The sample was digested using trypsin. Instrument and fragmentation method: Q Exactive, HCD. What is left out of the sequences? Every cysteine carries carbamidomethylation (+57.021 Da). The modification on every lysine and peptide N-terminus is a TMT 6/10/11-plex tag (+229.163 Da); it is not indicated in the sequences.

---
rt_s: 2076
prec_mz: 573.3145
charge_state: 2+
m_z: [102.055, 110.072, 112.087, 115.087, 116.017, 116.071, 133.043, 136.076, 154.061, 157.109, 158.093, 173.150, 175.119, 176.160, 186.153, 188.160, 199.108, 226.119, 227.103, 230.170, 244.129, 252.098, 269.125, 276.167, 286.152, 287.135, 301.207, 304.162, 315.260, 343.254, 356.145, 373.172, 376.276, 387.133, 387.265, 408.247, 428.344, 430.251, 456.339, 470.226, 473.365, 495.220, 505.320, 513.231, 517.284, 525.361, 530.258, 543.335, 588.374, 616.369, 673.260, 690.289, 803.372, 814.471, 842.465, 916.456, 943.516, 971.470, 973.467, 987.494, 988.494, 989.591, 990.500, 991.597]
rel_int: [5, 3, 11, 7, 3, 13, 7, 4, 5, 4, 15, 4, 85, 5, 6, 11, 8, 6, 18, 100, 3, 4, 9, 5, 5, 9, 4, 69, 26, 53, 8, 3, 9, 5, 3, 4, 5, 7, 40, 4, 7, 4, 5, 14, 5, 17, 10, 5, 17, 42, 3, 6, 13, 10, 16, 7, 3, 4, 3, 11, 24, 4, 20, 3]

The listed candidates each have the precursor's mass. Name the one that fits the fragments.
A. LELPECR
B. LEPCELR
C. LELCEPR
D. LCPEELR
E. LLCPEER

E, which is LLCPEER. Counting the matched b and y ions gives 3 for A, 3 for B, 3 for C, 3 for D and 9 for E.

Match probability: 90%
What each peak is: {"102.055": "immonium E", "112.087": "immonium R-NH3", "133.043": "immonium C(cam)", "157.109": "y1-H2O", "158.093": "y1-NH3", "175.119": "y1", "199.108": "int(PE-CO)", "227.103": "int(PE)", "230.170": "intact tag", "286.152": "y2-H2O", "287.135": "y2-NH3", "304.162": "y2", "315.260": "a1", "343.254": "b1", "356.145": "int(PEE)", "387.133": "int(CPE)", "428.344": "a2", "456.339": "b2", "513.231": "y4-NH3", "530.258": "y4", "588.374": "a3", "616.369": "b3", "673.260": "y5-NH3", "690.289": "y5", "803.372": "y6", "814.471": "a5", "842.465": "b5"}